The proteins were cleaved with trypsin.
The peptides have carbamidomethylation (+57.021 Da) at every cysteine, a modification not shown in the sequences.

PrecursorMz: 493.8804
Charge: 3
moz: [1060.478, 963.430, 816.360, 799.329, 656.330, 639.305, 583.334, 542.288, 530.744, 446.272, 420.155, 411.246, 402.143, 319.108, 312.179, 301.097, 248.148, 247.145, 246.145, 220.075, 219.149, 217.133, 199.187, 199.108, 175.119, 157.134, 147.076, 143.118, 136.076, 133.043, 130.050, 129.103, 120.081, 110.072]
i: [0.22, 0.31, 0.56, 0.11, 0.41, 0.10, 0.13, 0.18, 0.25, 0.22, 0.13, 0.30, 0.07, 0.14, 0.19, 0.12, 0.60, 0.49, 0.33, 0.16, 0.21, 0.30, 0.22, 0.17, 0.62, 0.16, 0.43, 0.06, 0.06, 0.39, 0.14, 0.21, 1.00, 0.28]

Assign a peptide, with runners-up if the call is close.
#1 CSATPFCNMVHR (confidence 99%)

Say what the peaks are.
175.119	y_1+
312.179	y_2+
411.246	y_3+
542.288	y_4+
656.330	y_5+
816.360	y_6+
963.430	y_7+
1060.478	y_8+
530.744	y_8++
319.108	b_3+
420.155	b_4+
639.305	y_5-NH3+
799.329	y_6-NH3+
301.097	b_3-H2O+
402.143	b_4-H2O+
133.043	a_1+
220.075	a_2+
199.108	internal TP
110.072	immonium H
120.081	immonium F

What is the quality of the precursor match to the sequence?
The m/z calculates to 493.8812, so the error is -1.6 ppm.